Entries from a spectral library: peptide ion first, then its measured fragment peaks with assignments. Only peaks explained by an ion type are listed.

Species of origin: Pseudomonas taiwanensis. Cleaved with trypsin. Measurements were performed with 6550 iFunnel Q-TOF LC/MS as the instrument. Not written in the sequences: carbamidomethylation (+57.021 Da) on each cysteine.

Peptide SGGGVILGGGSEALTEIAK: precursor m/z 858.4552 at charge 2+
1132.59=100 <y12>
358.17=90 <b5>
471.26=65 <b6>
584.34=62 <b7>
330.18=58 <a5>
1245.67=46 <y13>
443.26=31 <a6>
86.10=31 <imm. L/I>
218.15=28 <y2>
259.10=28 <b4>
453.24=25 <b6-H2O>
556.35=24 <a7>
623.35=24 <y13 2+>
340.16=23 <b5-H2O>
1358.76=21 <y14>
1075.57=19 <y11>
641.36=15 <b8>
698.38=14 <b9>
566.33=12 <b7-H2O>
1018.55=12 <y10>
849.45=11 <parent-H2O 2+>
460.28=10 <y4>
72.08=9 <imm. V>
561.32=9 <y5>
679.88=9 <y14 2+>
202.08=8 <b3>
271.14=8 <internal GGGV>
674.40=7 <y6>
214.12=7 <internal GGV>
147.11=6 <y1>
130.09=6 <y1-NH3>
1256.64=6 <b15>
745.45=6 <y7>
Estimated confidence: 0.99

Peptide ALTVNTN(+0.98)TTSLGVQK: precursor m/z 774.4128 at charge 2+
286.18=100 <b3>
765.91=70 <parent-NH3 2+>
431.26=69 <y4>
185.13=66 <b2>
367.23=66 <b4-H2O>
765.42=64 <parent-H2O 2+>
1163.59=54 <y11>
72.08=52 <imm. V>
622.83=44 <y12-H2O 2+>
147.11=39 <y1>
499.29=37 <b5>
573.78=36 <y11-NH3 2+>
930.49=33 <y9-H2O>
948.51=29 <y9>
730.38=28 <y14-NH3 2+>
673.35=28 <y13-H2O 2+>
583.31=28 <b6-NH3>
631.37=26 <y6>
1049.54=26 <y10>
157.13=26 <a2>
86.09=25 <imm. L/I>
471.29=23 <a5>
481.28=23 <b5-H2O>
Estimated confidence: 0.90

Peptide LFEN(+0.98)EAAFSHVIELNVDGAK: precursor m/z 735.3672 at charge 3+
233.16=100 <a2>
86.10=98 <imm. L/I>
261.16=84 <b2>
972.47=54 <y18 2+>
120.08=44 <imm. F>
907.95=34 <b16 2+>
72.08=21 <imm. V>
1046.00=17 <y19 2+>
275.17=17 <y3>
963.47=13 <y18-H2O 2+>
110.07=11 <imm. H>
785.91=10 <y15 2+>
249.12=10 <internal FE-CO>
390.20=10 <b3>
716.39=8 <y7>
632.83=8 <y12-NH3 2+>
362.21=8 <a3>
272.12=7 <internal EAA>
277.12=7 <internal FE>
129.10=7 <y1-H2O>
845.43=7 <y8>
850.43=7 <y16 2+>
200.14=7 <y2-H2O>
641.34=6 <y12 2+>
1281.69=6 <y12>
201.09=6 <internal EA>
Estimated confidence: 0.98